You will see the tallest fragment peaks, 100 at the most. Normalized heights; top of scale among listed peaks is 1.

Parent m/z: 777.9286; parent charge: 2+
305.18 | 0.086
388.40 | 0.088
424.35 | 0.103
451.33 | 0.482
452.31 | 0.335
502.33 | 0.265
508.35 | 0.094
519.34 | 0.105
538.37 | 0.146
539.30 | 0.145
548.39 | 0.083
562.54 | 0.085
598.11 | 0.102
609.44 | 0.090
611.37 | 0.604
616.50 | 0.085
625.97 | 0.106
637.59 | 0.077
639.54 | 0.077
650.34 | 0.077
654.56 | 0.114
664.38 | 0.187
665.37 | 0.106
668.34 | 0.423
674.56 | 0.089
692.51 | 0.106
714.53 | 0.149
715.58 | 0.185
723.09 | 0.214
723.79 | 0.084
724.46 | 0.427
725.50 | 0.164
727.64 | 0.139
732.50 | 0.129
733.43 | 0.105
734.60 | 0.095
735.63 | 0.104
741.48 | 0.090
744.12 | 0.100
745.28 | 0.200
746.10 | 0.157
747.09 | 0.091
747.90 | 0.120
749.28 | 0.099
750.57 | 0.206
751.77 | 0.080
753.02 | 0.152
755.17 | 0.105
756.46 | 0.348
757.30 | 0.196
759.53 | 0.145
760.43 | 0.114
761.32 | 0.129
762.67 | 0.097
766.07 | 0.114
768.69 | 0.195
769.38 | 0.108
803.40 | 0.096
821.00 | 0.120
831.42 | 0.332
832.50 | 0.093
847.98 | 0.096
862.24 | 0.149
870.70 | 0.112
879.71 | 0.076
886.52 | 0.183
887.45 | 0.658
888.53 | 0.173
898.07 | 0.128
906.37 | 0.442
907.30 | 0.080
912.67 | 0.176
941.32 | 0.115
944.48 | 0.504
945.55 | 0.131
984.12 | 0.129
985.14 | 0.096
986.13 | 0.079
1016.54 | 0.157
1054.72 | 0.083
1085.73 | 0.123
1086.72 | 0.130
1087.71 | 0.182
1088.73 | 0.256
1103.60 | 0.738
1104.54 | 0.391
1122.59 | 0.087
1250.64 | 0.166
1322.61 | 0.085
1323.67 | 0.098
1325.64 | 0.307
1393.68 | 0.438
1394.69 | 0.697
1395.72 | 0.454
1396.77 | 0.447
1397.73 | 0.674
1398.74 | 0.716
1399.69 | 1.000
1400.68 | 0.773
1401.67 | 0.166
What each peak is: 451.33 = y1; 611.37 = y2; 724.46 = y3; 887.45 = y4; 1016.54 = y5; 1103.60 = y6; 539.30 = b2; 668.34 = b3; 831.42 = b4; 944.48 = b5; 650.34 = b3-H2O; 424.35 = a1; 725.50 = y3 iso1; 832.50 = b4 iso1; 888.53 = y4 iso1; 945.55 = b5 iso1
Putative IDs:
- [+304.2071]-FSEYLC[+57.0215]K[+304.2071] [99%]
Calculated monoisotopic mass: 1553.8409 Da
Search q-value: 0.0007
Species: Homo sapiens
Order taken from the database: none

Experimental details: The sample was prepared from Homo sapiens. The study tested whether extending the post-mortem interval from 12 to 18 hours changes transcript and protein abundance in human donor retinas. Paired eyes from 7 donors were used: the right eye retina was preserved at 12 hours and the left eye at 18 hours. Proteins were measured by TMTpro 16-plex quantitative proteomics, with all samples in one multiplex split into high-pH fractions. The sample: material: retina (macular punch inferior to fovea); mixed in multiplex: post-mortem interval 12 h and 18 h, 7 donors; fraction: high pH fraction 32% acetonitrile. The protease here was trypsin. Fragmentation by CID; spectra measured on Orbitrap Eclipse. Fragment masses are of low resolution, good to about 0.5 m/z.